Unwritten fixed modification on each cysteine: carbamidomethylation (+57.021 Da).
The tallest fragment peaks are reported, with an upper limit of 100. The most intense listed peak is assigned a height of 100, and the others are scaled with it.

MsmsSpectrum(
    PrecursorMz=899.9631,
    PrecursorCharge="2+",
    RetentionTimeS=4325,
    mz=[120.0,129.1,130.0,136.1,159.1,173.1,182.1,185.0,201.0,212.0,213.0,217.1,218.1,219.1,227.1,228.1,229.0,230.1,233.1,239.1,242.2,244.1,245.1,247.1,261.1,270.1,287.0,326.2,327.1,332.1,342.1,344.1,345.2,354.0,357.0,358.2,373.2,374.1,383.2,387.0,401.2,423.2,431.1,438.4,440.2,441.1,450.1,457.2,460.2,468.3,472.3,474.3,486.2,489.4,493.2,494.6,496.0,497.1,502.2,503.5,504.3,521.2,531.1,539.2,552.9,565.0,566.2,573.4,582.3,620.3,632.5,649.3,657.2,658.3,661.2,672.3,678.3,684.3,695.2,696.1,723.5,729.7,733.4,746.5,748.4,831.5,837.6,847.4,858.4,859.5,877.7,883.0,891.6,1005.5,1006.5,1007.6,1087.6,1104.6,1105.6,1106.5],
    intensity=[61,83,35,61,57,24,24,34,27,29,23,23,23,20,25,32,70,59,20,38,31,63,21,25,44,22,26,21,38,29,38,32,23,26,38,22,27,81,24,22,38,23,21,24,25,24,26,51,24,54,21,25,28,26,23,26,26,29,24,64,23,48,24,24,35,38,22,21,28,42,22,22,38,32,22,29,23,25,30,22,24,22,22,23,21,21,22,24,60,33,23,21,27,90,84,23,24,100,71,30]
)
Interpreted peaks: 182.1 is y1 +Y, 239.1 is y2 +G, 354.0 is y3 +D, 695.2 is y6 +LNN, 244.1 is b2 +WG, 357.0 is b3 +L, 582.3 is b5 +KP, 858.4 is b7 +YL, 1005.5 is b8 +F, 1104.6 is b9 +V, 450.1 is y4-H2O, 678.3 is y6-NH3, 468.3 is y4 or b4-NH3, 120.0 is Imm-F, 136.1 is Imm-Y, 859.5 is b7 isotope, 1105.6 is b9 isotope
Putative peptide: WGLKPYLFVLNNDGY - 99%
PTMs: none
Chemical formula: C88H123N19O22
Monoisotopic mass: 1797.9090 Da
Matched intensity: 25%
Backbone bonds with an ion: 9 of 14
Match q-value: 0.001
Termini: one end was not made by the enzyme
Stretches of unproven order: W1-G2, K4-P5, Y6-L7, L10-N12

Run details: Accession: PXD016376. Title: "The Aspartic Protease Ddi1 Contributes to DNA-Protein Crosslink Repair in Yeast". The sample derives from Saccharomyces cerevisiae. The sample: material: chromatin fraction. Cleaved with trypsin. Which instrument and fragmentation? Orbitrap Fusion and HCD. Low-resolution MS/MS; allow 0.5 m/z on fragment masses.